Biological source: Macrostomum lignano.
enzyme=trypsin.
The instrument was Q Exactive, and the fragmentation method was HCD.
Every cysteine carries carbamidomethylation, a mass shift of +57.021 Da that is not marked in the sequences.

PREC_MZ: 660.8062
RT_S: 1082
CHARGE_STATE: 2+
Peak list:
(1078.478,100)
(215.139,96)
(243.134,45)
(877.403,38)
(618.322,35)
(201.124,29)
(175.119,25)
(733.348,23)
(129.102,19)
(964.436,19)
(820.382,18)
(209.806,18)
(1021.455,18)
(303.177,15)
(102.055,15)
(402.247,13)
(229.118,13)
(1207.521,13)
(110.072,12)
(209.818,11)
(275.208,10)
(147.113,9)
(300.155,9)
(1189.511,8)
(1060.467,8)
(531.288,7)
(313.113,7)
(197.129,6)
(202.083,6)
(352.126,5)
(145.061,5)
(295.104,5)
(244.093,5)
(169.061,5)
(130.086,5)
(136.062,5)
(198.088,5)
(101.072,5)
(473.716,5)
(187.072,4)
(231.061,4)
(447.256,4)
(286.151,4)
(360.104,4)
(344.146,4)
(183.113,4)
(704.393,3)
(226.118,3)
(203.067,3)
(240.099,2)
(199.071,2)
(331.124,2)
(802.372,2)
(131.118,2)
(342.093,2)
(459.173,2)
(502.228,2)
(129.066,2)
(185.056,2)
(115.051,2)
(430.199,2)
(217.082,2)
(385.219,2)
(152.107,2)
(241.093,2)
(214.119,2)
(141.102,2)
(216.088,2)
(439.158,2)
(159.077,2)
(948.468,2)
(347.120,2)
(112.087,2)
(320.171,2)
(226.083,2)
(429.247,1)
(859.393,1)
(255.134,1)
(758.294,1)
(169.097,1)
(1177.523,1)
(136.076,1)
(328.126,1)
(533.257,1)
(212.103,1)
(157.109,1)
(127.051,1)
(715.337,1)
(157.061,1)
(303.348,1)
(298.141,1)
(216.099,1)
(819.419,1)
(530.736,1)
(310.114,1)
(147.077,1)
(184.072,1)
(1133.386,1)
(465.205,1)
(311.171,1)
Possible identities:
  LEGGSGSDSEVQR 99%
PTMs: none
Molecular formula: C51H85N17O24
Theoretical neutral mass: 1319.5953 Da
Precursor error: +1.9 ppm
Intensity explained: 71%
Bond coverage: 12 of 12
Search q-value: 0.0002
Fragment ions:
imm(Q) 101.072
imm(E) 102.055
imm(R-NH3) 112.087
internal-GG 115.051
internal-GS-H2O 127.051
internal-GS 145.061
y(1)-H2O 157.109
internal-EG-CO 159.077
internal-EG-H2O 169.061
y(1) 175.119
internal-GGS-H2O 184.072
internal-SD-H2O 185.056
internal-EG 187.072
internal-SE-H2O 199.071
internal-GGS 202.083
internal-SD 203.067
a(2) 215.139
internal-SE 217.082
internal-EGG-H2O 226.083
b(2) 243.134
internal-EGG 244.093
y(2)-NH3 286.151
b(3) 300.155
y(2) 303.177
internal-EGGS 331.124
internal-SGSD 347.120
y(3)-NH3 385.219
y(3) 402.247
y(8)-H2O++ 430.199
y(9)-H2O++ 473.716
y(10)-H2O++ 502.228
y(11)-H2O++ 530.736
y(4) 531.288
y(5) 618.322
y(6)-H2O 715.337
y(6) 733.348
y(7)-H2O 802.372
y(7) 820.382
y(8)-H2O 859.393
y(8) 877.403
y(9) 964.436
y(10) 1021.455
y(11)-H2O 1060.467
y(11) 1078.478
y(12)-H2O 1189.511
y(12) 1207.521
Further peaks fit a co-eluting peptide: VEDDLDDNDEDEKGDKK, charge 3, m/z 660.29; its peaks: y(1) 147.113, b(2) 229.118, y(2) 275.208, b(3) 344.146, y(4) 447.256, b(4) 459.173, y(6) 704.393, y(7) 819.419, y(8) 948.468